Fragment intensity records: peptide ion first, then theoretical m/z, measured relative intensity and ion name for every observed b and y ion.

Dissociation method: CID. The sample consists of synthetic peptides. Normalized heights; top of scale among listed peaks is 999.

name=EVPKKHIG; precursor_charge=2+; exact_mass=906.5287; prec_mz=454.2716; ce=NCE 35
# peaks
    189.123[40] <y2>
    229.118[80] <b2>
    326.182[160] <y3>
    340.216[999] <y6(2+)>
    360.214[20] <b6(2+)>
    389.750[250] <y7(2+)>
    416.756[100] <b7(2+)>
    582.372[60] <y5>
    679.425[430] <y6>

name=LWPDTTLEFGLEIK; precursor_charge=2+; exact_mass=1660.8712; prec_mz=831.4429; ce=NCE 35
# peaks
    300.171[80] <b2>
    389.239[10] <y3>
    502.324[20] <y4>
    559.345[20] <y5>
    681.861[999] <y12(2+)>
    706.413[40] <y6>
    714.346[10] <b6>
    774.901[40] <y13(2+)>
    948.540[20] <y8>
    956.472[20] <b8>
    1049.588[20] <y9>
    1103.541[20] <b9>
    1150.635[20] <y10>
    1273.646[10] <b11>
    1362.715[420] <y12>
    1402.689[10] <b12>
    1515.773[20] <b13>

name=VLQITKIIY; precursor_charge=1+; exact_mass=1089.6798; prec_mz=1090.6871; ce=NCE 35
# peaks
    341.218[70] <b3>
    454.302[80] <b4>
    536.344[40] <y4>
    555.350[160] <b5>
    637.392[50] <y5>
    683.445[130] <b6>
    750.476[30] <y6>
    796.529[989] <b7>
    878.535[10] <y7>
    909.613[999] <b8>

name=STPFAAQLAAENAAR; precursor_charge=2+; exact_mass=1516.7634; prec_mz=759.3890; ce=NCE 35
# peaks
    246.156[10] <y2>
    317.193[10] <y3>
    431.236[90] <y4>
    504.245[10] <b5>
    560.279[100] <y5>
    575.282[10] <b6>
    631.316[220] <y6>
    665.349[999] <y13(2+)>
    702.353[240] <y7>
    703.341[80] <b7>
    815.437[120] <y8>
    816.425[100] <b8>
    887.462[80] <b9>
    943.496[100] <y9>
    958.499[40] <b10>
    1014.533[110] <y10>
    1085.570[50] <y11>
    1087.542[50] <b11>
    1201.585[10] <b12>
    1272.622[30] <b13>
    1329.691[10] <y13>
    1343.659[20] <b14>

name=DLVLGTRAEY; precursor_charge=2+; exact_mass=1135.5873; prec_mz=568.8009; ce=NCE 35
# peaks
    182.081[220] <y1>
    229.118[390] <b2>
    311.124[60] <y2>
    328.187[749] <b3>
    378.224[10] <b7(2+)>
    382.161[70] <y3>
    405.211[30] <y7(2+)>
    413.743[60] <b8(2+)>
    441.271[430] <b4>
    454.745[170] <y8(2+)>
    478.264[430] <b9(2+)>
    498.292[120] <b5>
    511.287[40] <y9(2+)>
    538.262[130] <y4>
    599.340[60] <b6>
    639.310[140] <y5>
    696.331[999] <y6>
    755.441[140] <b7>
    809.415[889] <y7>
    826.478[180] <b8>
    908.484[140] <y8>
    955.521[749] <b9>

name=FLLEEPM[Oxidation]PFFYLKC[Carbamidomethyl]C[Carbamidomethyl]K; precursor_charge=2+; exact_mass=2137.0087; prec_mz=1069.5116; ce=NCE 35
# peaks
    467.174[176] <y3>
    595.269[118] <y4>
    632.329[118] <b5>
    708.353[118] <y5>
    753.851[353] <y11(2+)>
    818.372[118] <y12(2+)>
    871.416[235] <y6>
    876.417[59] <b7>
    882.893[118] <y13(2+)>
    939.435[411] <y14(2+)>
    1018.485[176] <y7>
    1262.606[529] <y9>
    1267.607[59] <b10>
    1506.694[999] <y11>
    1543.754[59] <b12>
    1635.737[118] <y12>

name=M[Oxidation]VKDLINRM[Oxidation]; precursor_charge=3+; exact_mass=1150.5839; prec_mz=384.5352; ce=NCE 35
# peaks
    166.053[30] <y1>
    188.107[10] <b3(2+)>
    218.602[60] <y3(2+)>
    247.111[20] <b2>
    275.144[70] <y4(2+)>
    302.162[40] <b5(2+)>
    322.154[40] <y2>
    331.686[10] <y5(2+)>
    358.704[270] <b6(2+)>
    375.206[110] <b3>
    415.726[20] <b7(2+)>
    436.197[999] <y3>
    453.247[100] <y7(2+)>
    490.233[20] <b4>
    493.776[50] <b8(2+)>
    502.781[40] <y8(2+)>
    549.281[50] <y4>
    603.317[370] <b5>
    716.401[20] <b6>

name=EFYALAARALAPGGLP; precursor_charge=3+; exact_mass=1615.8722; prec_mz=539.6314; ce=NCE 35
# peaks
    229.155[20] <y2>
    277.118[20] <b2>
    343.198[10] <y4>
    426.259[150] <y9(2+)>
    440.250[180] <y5>
    461.743[100] <b8(2+)>
    497.261[90] <b9(2+)>
    511.287[480] <y6>
    553.803[40] <b10(2+)>
    589.322[100] <b11(2+)>
    624.372[30] <y7>
    637.848[30] <b12(2+)>
    670.888[30] <y14(2+)>
    695.340[280] <b6>
    695.409[40] <y8>
    751.412[999] <b15(2+)>
    993.584[20] <y11>
    1106.668[160] <y12>
    1177.705[120] <y13>

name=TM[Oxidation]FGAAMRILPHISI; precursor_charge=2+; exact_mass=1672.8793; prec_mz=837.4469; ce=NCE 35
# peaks
    469.277[30] <y4>
    566.330[500] <y5>
    603.312[20] <b11(2+)>
    639.871[60] <y12(2+)>
    671.842[609] <b12(2+)>
    679.414[50] <y6>
    713.405[30] <y13(2+)>
    728.384[909] <b13(2+)>
    771.900[360] <b14(2+)>
    792.498[30] <y7>
    882.396[20] <b8>
    948.599[20] <y8>
    995.480[70] <b9>
    1108.564[999] <b10>
    1150.677[10] <y10>
    1205.617[30] <b11>
    1278.735[10] <y12>
    1342.676[30] <b12>
    1425.803[10] <y13>